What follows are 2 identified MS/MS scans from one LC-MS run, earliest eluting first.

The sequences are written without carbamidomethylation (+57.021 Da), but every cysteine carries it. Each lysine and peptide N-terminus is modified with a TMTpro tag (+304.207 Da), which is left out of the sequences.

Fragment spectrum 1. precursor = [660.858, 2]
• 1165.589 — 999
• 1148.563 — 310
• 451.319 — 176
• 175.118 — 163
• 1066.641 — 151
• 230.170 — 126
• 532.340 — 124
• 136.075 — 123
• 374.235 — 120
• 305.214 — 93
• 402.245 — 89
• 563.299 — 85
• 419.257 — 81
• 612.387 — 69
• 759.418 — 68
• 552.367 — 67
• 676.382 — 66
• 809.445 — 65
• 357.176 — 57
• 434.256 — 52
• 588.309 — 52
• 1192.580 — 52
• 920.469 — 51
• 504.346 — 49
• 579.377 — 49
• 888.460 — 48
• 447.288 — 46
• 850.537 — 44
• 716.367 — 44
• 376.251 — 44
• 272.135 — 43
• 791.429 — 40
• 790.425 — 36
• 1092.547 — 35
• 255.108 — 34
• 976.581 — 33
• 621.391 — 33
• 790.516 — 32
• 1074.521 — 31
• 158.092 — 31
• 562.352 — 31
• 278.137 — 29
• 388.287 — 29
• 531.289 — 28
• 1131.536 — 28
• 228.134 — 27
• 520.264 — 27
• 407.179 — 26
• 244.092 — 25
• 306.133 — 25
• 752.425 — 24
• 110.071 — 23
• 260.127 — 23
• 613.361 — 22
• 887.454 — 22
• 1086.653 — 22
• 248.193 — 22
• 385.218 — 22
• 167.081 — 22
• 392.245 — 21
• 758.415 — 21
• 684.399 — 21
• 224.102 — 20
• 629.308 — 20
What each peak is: 158.092 y1-NH3, 175.118 y1, 272.135 y2-NH3, 305.214 tag ion, 385.218 y3-NH3, 402.245 y3, 434.256 b1, 531.289 y4, 563.299 b2, 676.382 b3, 758.415 y6, 790.425 b4, 887.454 y7
Proposed sequence: EEINELNR
Probability correct: 90%
Mods: only the fixed ones
Monoisotopic mass: 1319.7006 Da
Backbone bonds with an ion: 6 of 7

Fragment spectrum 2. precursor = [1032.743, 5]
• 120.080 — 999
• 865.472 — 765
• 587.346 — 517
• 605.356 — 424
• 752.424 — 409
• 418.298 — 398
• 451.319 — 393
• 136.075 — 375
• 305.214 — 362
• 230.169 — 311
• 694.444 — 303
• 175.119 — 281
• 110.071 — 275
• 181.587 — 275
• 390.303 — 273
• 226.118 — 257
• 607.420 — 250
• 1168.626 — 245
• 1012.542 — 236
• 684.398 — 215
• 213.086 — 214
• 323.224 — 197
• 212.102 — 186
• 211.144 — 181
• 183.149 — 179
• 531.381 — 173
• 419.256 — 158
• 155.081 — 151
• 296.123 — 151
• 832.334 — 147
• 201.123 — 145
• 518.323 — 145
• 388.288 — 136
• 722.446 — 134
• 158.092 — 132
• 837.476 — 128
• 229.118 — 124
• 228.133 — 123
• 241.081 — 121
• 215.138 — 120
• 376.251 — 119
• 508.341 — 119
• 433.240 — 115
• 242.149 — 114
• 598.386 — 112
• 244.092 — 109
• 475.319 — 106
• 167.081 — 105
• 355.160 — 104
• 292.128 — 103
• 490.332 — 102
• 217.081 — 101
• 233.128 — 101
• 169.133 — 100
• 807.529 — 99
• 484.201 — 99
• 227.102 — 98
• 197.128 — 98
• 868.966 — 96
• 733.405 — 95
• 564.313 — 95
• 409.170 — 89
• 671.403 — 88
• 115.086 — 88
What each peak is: 120.080 Imm-F, 136.075 Imm-Y, 158.092 y1-NH3, 175.119 y1, 212.102 int. PGG, 305.214 tag ion, 355.160 int. PQE, 419.256 b1, 484.201 int. PQEE, 490.332 a2, 518.323 b2, 587.346 b3-H2O, 605.356 b3, 607.420 y2, 684.398 b4-H2O, 722.446 y3, 837.476 y4, 865.472 b5, 1012.542 b6, 1168.626 y7
Proposed sequence: NVSPYFVALVPQEEELDDQNIQVTPGGFQLVFLPYADDKR
Probability correct: 90%
Mods: only the fixed ones
Monoisotopic mass: 5158.6789 Da
Backbone bonds with an ion: 10 of 39

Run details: The sample analysed here came from Mus musculus. Sample conditions: material: chondrocytes; extract: total protein (unenriched); fraction: 09. Enzymatic digestion was performed using trypsin. Instrument | Orbitrap Fusion Lumos.